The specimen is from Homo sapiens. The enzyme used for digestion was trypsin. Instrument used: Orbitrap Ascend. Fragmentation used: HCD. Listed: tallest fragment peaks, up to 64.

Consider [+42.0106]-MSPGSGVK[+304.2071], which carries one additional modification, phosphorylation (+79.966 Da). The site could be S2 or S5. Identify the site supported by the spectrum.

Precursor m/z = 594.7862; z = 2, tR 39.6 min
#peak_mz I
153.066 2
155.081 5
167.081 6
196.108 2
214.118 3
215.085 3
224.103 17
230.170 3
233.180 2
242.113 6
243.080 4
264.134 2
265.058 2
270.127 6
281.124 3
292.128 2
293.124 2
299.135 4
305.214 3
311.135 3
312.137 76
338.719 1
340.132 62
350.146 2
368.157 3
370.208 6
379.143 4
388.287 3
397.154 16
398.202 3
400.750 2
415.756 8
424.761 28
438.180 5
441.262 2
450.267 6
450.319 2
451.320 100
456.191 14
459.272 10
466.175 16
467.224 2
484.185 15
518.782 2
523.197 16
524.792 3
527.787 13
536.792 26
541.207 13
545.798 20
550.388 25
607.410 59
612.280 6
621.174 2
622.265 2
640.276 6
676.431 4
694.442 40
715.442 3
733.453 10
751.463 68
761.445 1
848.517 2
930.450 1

The signal assigned to y6(2+) at 424.761, y4 at 694.442 and y5 at 751.463 is compatible with S2 and not with S5. The peptide is [+42.0106]-MS[+79.9663]PGSGVK[+304.2071], with the modification on S2.

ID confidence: 0.99
Ions assigned: y1 = 451.320 | y2 = 550.388 | y3 = 607.410 | y4 = 694.442 | y5 = 751.463 | y6 = 848.517 | y6(2+) = 424.761 | y4-18 = 676.431 | y4-18(2+) = 338.719 | y5-18 = 733.453 | y6-18(2+) = 415.756 | y7-98(2+) = 459.272 | b2-98 = 243.080 | b3-98 = 340.132 | b4-98 = 397.154 | b5-98 = 484.185 | b6-98 = 541.207 | b6-18 = 621.174 | b7-98 = 640.276 | p-98(2+) = 545.798 | internal PG = 155.081 | internal PGS-18 = 224.103 | internal PGS = 242.113 | internal S[+79.9663]P = 265.058 | internal PGSG = 299.135 | internal PGSGV = 398.202 | cleaved tag = 305.214